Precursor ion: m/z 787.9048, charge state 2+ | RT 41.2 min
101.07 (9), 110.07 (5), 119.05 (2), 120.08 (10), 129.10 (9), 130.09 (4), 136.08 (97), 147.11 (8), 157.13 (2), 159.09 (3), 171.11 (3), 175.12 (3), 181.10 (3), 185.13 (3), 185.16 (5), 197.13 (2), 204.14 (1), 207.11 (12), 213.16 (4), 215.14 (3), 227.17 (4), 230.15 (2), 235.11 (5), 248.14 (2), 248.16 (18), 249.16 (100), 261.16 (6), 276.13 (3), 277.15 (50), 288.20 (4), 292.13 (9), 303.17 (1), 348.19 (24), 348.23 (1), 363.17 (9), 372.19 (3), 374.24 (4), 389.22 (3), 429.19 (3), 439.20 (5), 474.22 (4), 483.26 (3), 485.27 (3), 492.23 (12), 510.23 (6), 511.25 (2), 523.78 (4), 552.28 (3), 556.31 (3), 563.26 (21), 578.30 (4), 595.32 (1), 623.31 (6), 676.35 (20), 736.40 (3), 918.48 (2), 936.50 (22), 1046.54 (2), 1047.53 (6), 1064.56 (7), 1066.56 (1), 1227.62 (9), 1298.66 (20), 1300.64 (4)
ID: YIAYQFLLAEDTK (99%)
Modified residues: none
Molecular formula: C75H111N15O22
Calculated mass: 1573.8028 Da
Precursor mass error: -4.9 ppm
Explained intensity: 88%
Species: Homo sapiens
Measured neutral mass: 1573.795 Da
Stretches of unproven order: Y1-I2, F6-L7, E10-D11
Peak labels: 101.07 (imm(Q)), 120.08 (imm(F)), 129.10 (y(1)-18), 130.09 (y(1)-17), 136.08 (imm(Y)), 147.11 (y(1)), 157.13 (internal IA-28), 185.13 (internal IA), 207.11 (internal AY-28), 227.17 (internal LL), 230.15 (y(2)-18), 235.11 (internal AY), 248.14 (internal QF-28), 248.16 (y(2)), 249.16 (a(2)), 261.16 (internal FL), 276.13 (internal QF), 277.15 (b(2)), 292.13 (internal YQ), 348.19 (b(3)), 363.17 (internal AYQ), 374.24 (internal FLL), 389.22 (internal QFL), 429.19 (internal LAED), 439.20 (internal YQF), 474.22 (y(4)-18), 492.23 (y(4)), 510.23 (internal AYQF), 523.78 (y(9)-18^2), 563.26 (y(5)), 676.35 (y(6)), 918.48 (y(8)-18), 936.50 (y(8)), 1046.54 (y(9)-18), 1047.53 (y(9)-17), 1064.56 (y(9)), 1066.56 (b(9)-17), 1227.62 (y(10)), 1298.66 (y(11))

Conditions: The biological source of the sample is Homo sapiens. Sample details: run type: fraction series; strain: HCCLM3; material: cells; health: hepatocellular carcinoma; method: Q Exactive, data-dependent LC-MS/MS. The fragments were produced by HCD.